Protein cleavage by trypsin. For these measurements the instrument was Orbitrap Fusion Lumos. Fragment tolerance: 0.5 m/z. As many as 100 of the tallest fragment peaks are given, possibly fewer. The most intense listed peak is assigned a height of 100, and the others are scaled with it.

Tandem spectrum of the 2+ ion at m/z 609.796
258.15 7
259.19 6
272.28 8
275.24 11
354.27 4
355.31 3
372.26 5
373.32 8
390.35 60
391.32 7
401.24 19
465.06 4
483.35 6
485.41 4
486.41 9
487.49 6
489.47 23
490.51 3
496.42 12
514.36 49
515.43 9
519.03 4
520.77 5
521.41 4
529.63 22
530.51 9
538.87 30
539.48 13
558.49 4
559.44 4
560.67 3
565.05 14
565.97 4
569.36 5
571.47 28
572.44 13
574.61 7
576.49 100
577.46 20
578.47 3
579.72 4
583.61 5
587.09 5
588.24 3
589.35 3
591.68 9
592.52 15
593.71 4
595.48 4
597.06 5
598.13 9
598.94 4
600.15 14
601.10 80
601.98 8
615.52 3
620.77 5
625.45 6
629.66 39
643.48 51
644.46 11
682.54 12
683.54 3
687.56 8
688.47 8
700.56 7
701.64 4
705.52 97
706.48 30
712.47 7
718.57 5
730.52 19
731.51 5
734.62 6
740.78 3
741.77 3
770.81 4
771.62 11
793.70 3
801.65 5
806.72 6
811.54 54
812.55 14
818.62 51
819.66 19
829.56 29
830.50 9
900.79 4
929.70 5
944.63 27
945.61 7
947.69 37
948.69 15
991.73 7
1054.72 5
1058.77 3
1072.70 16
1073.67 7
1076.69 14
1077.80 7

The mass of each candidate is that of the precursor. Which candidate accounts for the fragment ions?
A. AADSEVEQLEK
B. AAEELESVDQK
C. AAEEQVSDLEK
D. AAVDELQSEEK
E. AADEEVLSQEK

Option B. Count the b and y ions that match: 7 for A, 18 for B, 11 for C, 8 for D and 6 for E.

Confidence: 99%
Fragment ions: 275.24 -> y2; 390.35 -> y3; 489.47 -> y4; 576.49 -> y5; 705.52 -> y6; 818.62 -> y7; 947.69 -> y8; 1076.69 -> y9; 538.87 -> y9++; 272.28 -> b3; 401.24 -> b4; 514.36 -> b5; 643.48 -> b6; 730.52 -> b7; 829.56 -> b8; 944.63 -> b9; 1072.70 -> b10; 558.49 -> y5-H2O; 687.56 -> y6-H2O; 688.47 -> y6-NH3; 929.70 -> y8-H2O; 1058.77 -> y9-H2O; 496.42 -> b5-H2O; 625.45 -> b6-H2O; 712.47 -> b7-H2O; 811.54 -> b8-H2O; 1054.72 -> b10-H2O; 486.41 -> a5; 615.52 -> a6; 601.10 -> p-H2O++; 391.32 -> y3 13C; 490.51 -> y4 13C; 515.43 -> b5 13C; 577.46 -> y5 13C; 644.46 -> b6 13C; 706.48 -> y6 13C; 731.51 -> b7 13C; 812.55 -> b8-H2O 13C; 819.66 -> y7 13C; 830.50 -> b8 13C; 945.61 -> b9 13C; 948.69 -> y8 13C; 1073.67 -> b10 13C; 1077.80 -> y9 13C